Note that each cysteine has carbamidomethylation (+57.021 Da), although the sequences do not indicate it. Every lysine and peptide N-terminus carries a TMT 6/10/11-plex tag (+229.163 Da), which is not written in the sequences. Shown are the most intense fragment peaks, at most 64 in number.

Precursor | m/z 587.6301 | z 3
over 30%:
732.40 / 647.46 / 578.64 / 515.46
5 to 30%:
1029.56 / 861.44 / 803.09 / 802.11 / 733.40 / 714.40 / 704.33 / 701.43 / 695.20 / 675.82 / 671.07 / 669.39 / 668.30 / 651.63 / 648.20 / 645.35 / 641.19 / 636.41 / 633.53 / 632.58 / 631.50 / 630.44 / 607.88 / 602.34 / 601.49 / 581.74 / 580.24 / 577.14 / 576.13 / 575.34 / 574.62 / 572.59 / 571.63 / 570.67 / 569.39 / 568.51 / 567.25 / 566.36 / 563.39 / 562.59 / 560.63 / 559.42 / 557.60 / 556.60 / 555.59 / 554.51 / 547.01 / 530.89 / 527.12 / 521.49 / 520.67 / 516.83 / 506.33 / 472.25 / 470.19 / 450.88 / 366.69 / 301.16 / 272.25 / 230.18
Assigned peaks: 272.25 is y(2), 301.16 is b(3)^2, 366.69 is b(4)^2, 450.88 is b(6)^2, 472.25 is y(4), 515.46 is y(10)^2, 530.89 is b(7)^2, 559.42 is y(5), 566.36 is b(8)^2, 581.74 is precursor-H2O^3, 601.49 is b(3), 602.34 is b(3) isotope, 630.44 is y(6), 631.50 is y(6) isotope, 645.35 is b(10)^2, 701.43 is y(7), 714.40 is b(4)-H2O, 732.40 is b(4), 733.40 is b(4) isotope, 861.44 is y(8), 1029.56 is y(10)
Putative peptide: FHSMPACAASSLPR, 0.99
Mods: only the fixed ones; Elemental formula: C73[13C]4H122N21[15N]O21S2; Monoisotopic mass: 1759.8701 Da; Precursor mass error: -0.9 ppm; Backbone bonds with an ion: 8 of 13; From protein: SEC14-like protein 1 (SEC14L1, Q92503); Residues: 638-651; Observed mass: 1759.868 Da; Residues whose order the peaks leave open: F1-S3, P5-A6, S11-L12, P13-R14

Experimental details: Species of origin: Homo sapiens. Proteins were subjected to digestion with trypsin. How were the spectra acquired? On Orbitrap Fusion, using CID. Fragments were measured at unit resolution, so match them within 0.5 m/z.